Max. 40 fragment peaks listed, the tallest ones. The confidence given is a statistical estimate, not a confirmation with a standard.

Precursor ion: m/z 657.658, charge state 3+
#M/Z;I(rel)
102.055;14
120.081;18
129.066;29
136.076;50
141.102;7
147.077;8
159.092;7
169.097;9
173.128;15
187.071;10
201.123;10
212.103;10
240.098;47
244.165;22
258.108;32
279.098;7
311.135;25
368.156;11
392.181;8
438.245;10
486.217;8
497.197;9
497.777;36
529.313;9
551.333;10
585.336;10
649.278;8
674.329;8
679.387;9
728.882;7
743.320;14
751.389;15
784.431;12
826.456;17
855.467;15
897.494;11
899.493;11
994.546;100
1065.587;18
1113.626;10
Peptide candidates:
  EQAGELDYAPAFQLGHPK [99%]
Theoretical neutral mass: 1969.9534 Da | Measured neutral mass: 1969.952 Da | Stretches of unproven order: E1-Q2, A3-E5, L6-D7, G15-H16, P17-K18
Ions assigned:
244.165,y2
438.245,y4
551.333,y5
679.387,y6
826.456,y7
897.494,y8
994.546,y9
497.777,y9^2
1065.587,y10
728.882,y13^2
258.108,b2
743.320,b7
240.098,b2-H2O
311.135,b3-H2O
368.156,b4-H2O
497.197,b5-H2O
102.055,a1
129.066,AG internal
141.102,AP-CO internal
169.097,AP internal
187.071,GE internal
279.098,DY internal
392.181,LDY internal
120.081,immonium F
136.076,immonium Y

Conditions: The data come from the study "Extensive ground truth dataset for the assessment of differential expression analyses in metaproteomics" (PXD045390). The proteins underwent trypsin digestion. These are HCD spectra acquired on Orbitrap Exploris 480.